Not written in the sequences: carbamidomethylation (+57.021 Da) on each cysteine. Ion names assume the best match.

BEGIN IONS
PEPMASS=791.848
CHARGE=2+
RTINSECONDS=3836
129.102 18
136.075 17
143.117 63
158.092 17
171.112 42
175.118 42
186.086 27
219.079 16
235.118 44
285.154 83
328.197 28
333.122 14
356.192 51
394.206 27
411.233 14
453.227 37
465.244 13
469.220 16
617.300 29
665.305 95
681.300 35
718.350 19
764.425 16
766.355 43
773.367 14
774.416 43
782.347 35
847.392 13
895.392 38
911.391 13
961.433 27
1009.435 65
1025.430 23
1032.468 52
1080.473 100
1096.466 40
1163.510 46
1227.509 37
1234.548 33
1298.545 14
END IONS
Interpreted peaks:
ion	m/z
a2	143.117
y1-NH3	158.092
b2	171.112
y1	175.118
int. NA	186.086
int. AM[+15.9949]	219.079
b3	285.154
a4	328.197
int. NAM[+15.9949]	333.122
b4	356.192
y3	453.227
y5	665.305
y6	766.355
y7	895.392
y8	1009.435
y9	1080.473
y10-CH4SO	1163.510
y10	1227.509
y11-CH4SO	1234.548
y11	1298.545
Peptide: GLNAM[+15.9949]ANETPDFMR
Conf.: highly likely, 90%
Other candidates: GLNAMANETPDFM[+15.9949]R [less likely, 5%]
The doubt is over which residue is modified.
Monoisotopic mass: 1581.6916 Da | Matched intensity: 64% | Backbone bonds with an ion: 10 of 13 | Precursor neutral mass: 1581.681 Da

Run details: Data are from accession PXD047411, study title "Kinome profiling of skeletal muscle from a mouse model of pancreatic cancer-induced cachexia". Taxonomy: Mus musculus. The sample: strain: C57BL/6J; material: quadriceps muscle; extract: multiplexed kinase inhibitor bead enrichment. The proteins had been digested by trypsin. Acquisition: HCD on Q Exactive HF.